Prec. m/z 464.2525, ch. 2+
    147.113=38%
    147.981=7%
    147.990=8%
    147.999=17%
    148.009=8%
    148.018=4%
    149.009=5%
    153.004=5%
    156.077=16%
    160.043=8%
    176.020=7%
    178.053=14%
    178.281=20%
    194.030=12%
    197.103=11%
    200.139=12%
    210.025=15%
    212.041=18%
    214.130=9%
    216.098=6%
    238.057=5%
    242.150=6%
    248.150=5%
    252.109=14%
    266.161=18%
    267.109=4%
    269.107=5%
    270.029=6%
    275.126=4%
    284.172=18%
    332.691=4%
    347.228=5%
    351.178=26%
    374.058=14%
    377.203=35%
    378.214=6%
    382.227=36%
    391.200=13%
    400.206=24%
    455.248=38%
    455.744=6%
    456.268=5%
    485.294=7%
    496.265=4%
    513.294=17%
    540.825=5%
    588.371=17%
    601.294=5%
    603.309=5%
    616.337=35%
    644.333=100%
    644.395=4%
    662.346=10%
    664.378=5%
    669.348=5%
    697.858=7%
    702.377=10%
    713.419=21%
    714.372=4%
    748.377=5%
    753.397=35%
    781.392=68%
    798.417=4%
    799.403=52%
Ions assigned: y1 at 147.11; y2 at 284.17; y4 at 601.29; y5 at 714.37; b2 at 214.13; b4 at 513.29; b5 at 644.33; b6 at 781.39; b6(2+) at 391.20; y2-18 at 266.16; b2-17 at 197.10; b4-17 at 496.27; a5 at 616.34; a6 at 753.40; p-18(2+) at 455.25; p-17(2+) at 455.74
Possible sequences:
#1 GRIWMHK [99%]
PTMs: none
Chemical formula: C42H66N14O8S
Monoisotopic mass: 926.4909 Da
Precursor mass error: -0.5 ppm
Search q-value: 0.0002

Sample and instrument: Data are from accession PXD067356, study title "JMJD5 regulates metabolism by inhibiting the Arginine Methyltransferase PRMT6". Species listed for the study: Homo sapiens and Mus musculus. Conditions of this sample: genotype: JMJD5 catalytically dead mutant. The proteins underwent trypsin digestion. The peptide ions were fragmented by HCD; the mass spectrometer was Orbitrap Fusion Lumos.